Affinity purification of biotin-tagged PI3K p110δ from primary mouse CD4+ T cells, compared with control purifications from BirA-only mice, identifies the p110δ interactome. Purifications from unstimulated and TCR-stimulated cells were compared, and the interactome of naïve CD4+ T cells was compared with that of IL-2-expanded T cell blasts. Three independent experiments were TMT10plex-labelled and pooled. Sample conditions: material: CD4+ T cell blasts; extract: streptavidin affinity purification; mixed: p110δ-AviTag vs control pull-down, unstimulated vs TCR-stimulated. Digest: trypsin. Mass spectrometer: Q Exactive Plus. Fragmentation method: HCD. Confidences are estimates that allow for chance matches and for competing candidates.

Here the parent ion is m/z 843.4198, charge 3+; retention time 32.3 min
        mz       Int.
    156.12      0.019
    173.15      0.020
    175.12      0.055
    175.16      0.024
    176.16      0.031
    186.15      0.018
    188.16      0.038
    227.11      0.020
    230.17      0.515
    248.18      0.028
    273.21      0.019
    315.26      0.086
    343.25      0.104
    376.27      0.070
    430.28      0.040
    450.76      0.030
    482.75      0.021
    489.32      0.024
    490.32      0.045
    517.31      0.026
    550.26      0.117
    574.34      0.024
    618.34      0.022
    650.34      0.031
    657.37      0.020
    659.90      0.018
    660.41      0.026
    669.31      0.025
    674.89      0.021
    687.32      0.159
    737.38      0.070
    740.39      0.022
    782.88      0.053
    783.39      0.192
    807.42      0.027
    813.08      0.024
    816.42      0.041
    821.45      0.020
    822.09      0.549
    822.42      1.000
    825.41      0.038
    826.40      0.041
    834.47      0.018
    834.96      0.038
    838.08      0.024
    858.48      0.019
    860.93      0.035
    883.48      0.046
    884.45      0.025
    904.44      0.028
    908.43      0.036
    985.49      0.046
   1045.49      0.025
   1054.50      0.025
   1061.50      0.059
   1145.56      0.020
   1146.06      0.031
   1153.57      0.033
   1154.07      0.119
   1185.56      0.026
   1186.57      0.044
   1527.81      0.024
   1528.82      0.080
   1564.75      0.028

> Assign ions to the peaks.
mz,ion
376.27,y1
490.32,y2
650.34,y3
737.38,y4
884.45,y5
985.49,y6
1185.56,y8
1564.75,y12
782.88,y12^2+
860.93,y13^2+
904.44,y14^2+
343.25,b1
430.28,b2
517.31,b3
574.34,b4
482.75,b7^2+
657.37,b5-64
315.26,a1
489.32,a3
822.09,prec-64^3+
230.17,whole tag
822.42,prec-64^3+ isotope

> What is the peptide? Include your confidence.
  (tmt)-LSSGM(ox)SRPPANAETFSC(cam)NK(tmt): near certain, 99%

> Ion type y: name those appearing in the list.
y1, y2, y3, y4, y5, y6, y8, y12, y13 and y14.

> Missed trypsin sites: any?
None were missed.

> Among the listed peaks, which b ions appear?
b1, b2, b3, b4 and b7.

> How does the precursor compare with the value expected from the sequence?
The m/z calculates to 843.4261, so the error is -7.5 ppm.